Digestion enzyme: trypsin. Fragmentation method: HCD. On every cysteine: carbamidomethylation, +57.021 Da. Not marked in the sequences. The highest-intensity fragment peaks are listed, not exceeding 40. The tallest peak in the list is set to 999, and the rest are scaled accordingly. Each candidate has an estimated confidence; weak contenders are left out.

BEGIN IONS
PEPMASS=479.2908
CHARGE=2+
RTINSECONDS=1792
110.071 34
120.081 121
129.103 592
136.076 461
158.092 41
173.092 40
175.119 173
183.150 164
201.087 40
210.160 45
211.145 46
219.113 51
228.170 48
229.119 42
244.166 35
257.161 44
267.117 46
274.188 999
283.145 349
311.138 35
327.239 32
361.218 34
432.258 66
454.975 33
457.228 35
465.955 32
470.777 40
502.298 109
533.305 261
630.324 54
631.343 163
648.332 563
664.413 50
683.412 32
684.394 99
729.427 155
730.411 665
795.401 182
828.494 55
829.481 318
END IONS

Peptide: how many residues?
Number of residues: 8.

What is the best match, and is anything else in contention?
KVVQ[+0.9840]LDVR
Confidence: 0.99
Other contenders: none found

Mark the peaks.
175.12 [y1], 274.19 [y2], 502.30 [y4], 631.34 [y5], 730.41 [y6], 829.48 [y7], 228.17 [b2], 327.24 [b3], 684.39 [b6], 158.09 [y1-NH3], 257.16 [y2-NH3], 210.16 [b2-H2O], 211.15 [b2-NH3], 470.78 [prec-NH3^2+], 229.12 [internal-VQ[+0.9840]], 457.23 [internal-VQ[+0.9840]LD]